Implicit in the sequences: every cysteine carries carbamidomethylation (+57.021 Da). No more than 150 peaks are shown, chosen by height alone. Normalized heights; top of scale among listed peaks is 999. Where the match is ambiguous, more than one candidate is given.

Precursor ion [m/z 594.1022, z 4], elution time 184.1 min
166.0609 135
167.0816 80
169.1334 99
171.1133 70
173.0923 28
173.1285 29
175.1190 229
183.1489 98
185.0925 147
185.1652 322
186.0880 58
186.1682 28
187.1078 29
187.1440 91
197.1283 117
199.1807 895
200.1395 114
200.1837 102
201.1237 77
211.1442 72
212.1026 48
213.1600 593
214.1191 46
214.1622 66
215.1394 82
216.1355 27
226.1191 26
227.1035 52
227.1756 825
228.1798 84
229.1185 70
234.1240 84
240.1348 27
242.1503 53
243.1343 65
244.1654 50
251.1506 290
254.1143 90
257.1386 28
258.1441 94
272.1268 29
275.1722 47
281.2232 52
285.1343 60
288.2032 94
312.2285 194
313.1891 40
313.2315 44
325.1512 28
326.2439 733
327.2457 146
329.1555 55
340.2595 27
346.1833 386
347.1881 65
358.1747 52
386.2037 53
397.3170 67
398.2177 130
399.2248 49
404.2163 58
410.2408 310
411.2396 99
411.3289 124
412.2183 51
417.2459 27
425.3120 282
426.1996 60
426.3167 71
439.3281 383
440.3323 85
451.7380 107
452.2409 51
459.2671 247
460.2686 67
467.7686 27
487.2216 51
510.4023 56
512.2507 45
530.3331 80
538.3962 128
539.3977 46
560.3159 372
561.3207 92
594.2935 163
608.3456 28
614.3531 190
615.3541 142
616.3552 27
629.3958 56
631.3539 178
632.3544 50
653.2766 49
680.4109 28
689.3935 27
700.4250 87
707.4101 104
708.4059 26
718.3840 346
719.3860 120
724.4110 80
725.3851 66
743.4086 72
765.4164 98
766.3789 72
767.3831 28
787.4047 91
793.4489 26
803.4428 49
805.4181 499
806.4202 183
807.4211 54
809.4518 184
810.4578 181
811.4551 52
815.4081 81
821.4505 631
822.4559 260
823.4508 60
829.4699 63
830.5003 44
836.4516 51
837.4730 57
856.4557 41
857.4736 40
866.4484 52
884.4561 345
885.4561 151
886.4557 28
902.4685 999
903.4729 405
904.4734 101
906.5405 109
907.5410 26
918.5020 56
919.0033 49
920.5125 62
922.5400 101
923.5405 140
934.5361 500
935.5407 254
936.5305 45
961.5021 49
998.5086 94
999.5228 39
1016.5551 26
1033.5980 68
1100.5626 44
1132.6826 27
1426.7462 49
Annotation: 175.1190 y1 +R, 346.1833 y3 +GN, 459.2671 y4 +I, 560.3159 y5 +T, 631.3539 y6 +A, 718.3840 y7 +S, 805.4181 y8 +S, 902.4685 y9 +P, 451.7380 y9^2, 821.4505 y16^2, 918.5020 y18^2 +PP, 227.1756 b2 +LI, 326.2439 b3 +V, 439.3281 b4 +L, 538.3962 b5 +V, 329.1555 y3-NH3, 787.4047 y8-H2O, 884.4561 y9-H2O, 199.1807 a2, 510.4023 a5, 167.0816 int. PS-H2O, 169.1334 int. VP-CO, 171.1133 int. IG, 173.0923 int. AT, 173.1285 int. TV-CO, 183.1489 int. IP-CO, 185.0925 int. PS, 185.1652 int. IV-CO, 187.1440 int. TI-CO, 197.1283 int. VP, 201.1237 int. TV, 211.1442 int. IP, 213.1600 int. IV, 214.1191 int. VN, 215.1394 int. TI, 216.1355 int. SK, 312.2285 int. VLV, 313.1891 int. PSK, 386.2037 int. TIGN, 410.2408 int. PPSK, 412.2183 int. PTVN, 425.3120 int. IVLV, 186.1682 int. IV-CO isotope, 200.1837 a2 isotope, 214.1622 int. IV isotope, 228.1798 b2 isotope, 313.2315 int. VLV isotope, 327.2457 b3 isotope, 347.1881 y3 isotope, 426.3167 int. IVLV isotope, 440.3323 b4 isotope, 452.2409 y9^2 isotope, 460.2686 y4 isotope, 539.3977 b5 isotope, 561.3207 y5 isotope, 632.3544 y6 isotope, 719.3860 y7 isotope, 806.4202 y8 isotope, 807.4211 y8 2nd isotope, 885.4561 y9-H2O isotope, 886.4557 y9-H2O 2nd isotope, 903.4729 y9 isotope, 904.4734 y9 2nd isotope, 919.0033 y18^2 isotope
Peptide: LIVLVPPSKPTVNIPSSATIGNR (99%)
PTMs: none
Calculated mass: 2372.3791 Da
Precursor mass error: +0.2 ppm
Cleavages seen: 13 of 22
From protein: Junctional adhesion molecule A (F11R, Q9Y624)
Observed mass: 2372.380 Da
Residues whose order the peaks leave open: S8-I14, G21-N22

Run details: Origin (species): Homo sapiens. Sample details: material: cell line; strain: OVCAR3. Digest: trypsin. Fragmented using HCD.